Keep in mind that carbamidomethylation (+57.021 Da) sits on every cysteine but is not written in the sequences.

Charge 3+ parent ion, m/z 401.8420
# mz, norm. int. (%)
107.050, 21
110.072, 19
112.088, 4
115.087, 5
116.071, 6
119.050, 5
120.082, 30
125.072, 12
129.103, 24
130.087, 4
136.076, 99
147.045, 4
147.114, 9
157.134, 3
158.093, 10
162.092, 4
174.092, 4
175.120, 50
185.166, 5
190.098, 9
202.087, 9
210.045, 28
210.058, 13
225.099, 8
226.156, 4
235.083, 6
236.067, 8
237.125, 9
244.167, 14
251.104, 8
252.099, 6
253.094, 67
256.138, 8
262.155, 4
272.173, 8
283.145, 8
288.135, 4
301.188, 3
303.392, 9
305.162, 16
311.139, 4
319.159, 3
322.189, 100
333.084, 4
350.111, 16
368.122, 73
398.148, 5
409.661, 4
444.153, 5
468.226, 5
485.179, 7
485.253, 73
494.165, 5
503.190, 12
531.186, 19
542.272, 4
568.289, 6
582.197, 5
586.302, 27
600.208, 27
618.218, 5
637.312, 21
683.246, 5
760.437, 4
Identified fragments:
175.120 y1 +R
322.189 y2 +F
485.253 y3 +Y
586.302 y4 +T
253.094 b2 +DH
368.122 b3 +D
531.186 b4 +Y
618.218 b5 +S
158.093 y1-NH3
305.162 y2-NH3
468.226 y3-NH3
568.289 y4-H2O
235.083 b2-H2O
350.111 b3-H2O
600.208 b5-H2O
225.099 a2
503.190 a4
251.104 internal YS
283.145 internal YF-CO
311.139 internal YF
110.072 immonium H
112.088 immonium R-NH3
120.082 immonium F
136.076 immonium Y
Assignment: DHDYSTYFR (99%)
PTMs: none
Monoisotopic mass: 1202.4993 Da
Error: +4.1 ppm
Share of listed intensity explained: 69%
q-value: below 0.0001
Observed mass: 1202.504 Da

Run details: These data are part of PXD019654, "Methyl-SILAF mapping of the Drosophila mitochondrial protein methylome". Sample: Drosophila melanogaster. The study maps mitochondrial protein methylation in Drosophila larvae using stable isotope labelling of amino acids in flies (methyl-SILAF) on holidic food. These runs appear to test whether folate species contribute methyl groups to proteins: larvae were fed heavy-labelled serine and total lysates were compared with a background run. The proteins had been digested by trypsin. Ion dissociation was performed by HCD.